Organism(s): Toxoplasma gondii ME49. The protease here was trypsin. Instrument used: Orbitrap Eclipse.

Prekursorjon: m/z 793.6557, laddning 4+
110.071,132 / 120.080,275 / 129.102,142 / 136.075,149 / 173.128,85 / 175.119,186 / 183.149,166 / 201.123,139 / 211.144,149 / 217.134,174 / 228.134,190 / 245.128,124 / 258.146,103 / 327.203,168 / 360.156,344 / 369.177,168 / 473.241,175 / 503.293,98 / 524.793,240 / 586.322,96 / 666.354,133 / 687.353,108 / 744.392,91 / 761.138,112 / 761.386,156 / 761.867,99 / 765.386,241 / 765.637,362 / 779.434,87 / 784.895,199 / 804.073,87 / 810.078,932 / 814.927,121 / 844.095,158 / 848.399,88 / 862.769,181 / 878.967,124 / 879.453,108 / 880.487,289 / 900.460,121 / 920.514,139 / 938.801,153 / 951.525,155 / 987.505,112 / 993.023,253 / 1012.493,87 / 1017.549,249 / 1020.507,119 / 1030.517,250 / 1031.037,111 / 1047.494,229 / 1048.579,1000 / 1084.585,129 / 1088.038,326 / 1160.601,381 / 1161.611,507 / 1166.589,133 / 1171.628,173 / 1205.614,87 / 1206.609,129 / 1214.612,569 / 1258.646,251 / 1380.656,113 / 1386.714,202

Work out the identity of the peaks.
  175.119 y1 +R
  503.293 y4 +QTV
  666.354 y5 +Y
  779.434 y6 +L
  880.487 y7 +T
  951.525 y8 +A
  1048.579 y9 +P
  524.793 y9²⁺
  1386.714 y12 +NSH
  814.927 y14²⁺ +LE
  878.967 y15²⁺ +K
  1030.517 y18²⁺ +SSE
  687.353 y18³⁺
  1088.038 y19²⁺ +D
  1214.612 y22²⁺ +PGV
  810.078 y22³⁺
  862.769 y24³⁺ +GT
  900.460 y25³⁺ +L
  938.801 y26³⁺ +D
  765.386 y28⁴⁺ +PF
  211.144 b2 +LP
  473.241 b4 +FD
  586.322 b5 +L
  744.392 b7 +GT
  1205.614 y22-H2O²⁺
  183.149 a2
  173.128 int. TV-CO
  201.123 int. TV
  217.134 int. PF-CO
  245.128 int. PF
  258.146 int. EK
  360.156 int. PFD
  369.177 int. PGVD
  110.071 immonium H
  120.080 immonium F
  136.075 immonium Y
  765.637 y28⁴⁺+i

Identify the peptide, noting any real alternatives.
LPFDLGTPGVDSSEKLENSHPATLYQTVR (high)